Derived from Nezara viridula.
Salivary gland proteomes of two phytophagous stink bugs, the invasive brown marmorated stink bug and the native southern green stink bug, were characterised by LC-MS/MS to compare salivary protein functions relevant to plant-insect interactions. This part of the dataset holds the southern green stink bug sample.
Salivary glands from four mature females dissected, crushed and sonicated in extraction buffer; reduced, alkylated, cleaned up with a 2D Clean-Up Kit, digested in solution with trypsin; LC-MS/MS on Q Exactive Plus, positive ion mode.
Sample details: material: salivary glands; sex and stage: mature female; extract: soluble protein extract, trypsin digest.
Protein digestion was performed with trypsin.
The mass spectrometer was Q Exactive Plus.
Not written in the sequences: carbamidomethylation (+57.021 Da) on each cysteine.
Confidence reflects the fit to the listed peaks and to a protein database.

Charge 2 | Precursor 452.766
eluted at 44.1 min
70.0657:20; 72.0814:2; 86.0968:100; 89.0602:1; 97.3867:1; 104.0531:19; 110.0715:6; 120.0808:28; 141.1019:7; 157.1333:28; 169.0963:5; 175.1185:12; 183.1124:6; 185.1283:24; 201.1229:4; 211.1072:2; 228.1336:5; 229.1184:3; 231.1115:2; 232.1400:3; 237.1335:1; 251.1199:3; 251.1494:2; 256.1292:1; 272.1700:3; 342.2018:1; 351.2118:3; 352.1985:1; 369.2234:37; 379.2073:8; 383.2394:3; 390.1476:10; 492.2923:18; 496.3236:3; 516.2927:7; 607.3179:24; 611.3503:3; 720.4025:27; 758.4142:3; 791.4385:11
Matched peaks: L/I immonium 86.0968; F immonium 120.0808; a2 157.1333; y1 175.1185; b2 185.1283; LD-CO internal 201.1229; LD internal 229.1184; y2 232.1400; LDL internal 342.2018; y3 379.2073; y4 492.2923; y5 607.3179; y6 720.4025; y7 791.4385
Peptide matches:
1. LALDLFGR (99%)
Modified residues: none; Molecular formula: C42H69N11O11; Theoretical neutral mass: 903.5178 Da; Cleavages seen: 7 of 7; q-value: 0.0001; Source protein: HECT-type E3 ubiquitin transferase (NEZAVI_LOCUS8442, A0A9P0MIR2); Protein positions: 2231-2238; Precursor neutral mass: 903.517 Da; Residues whose order the peaks leave open: none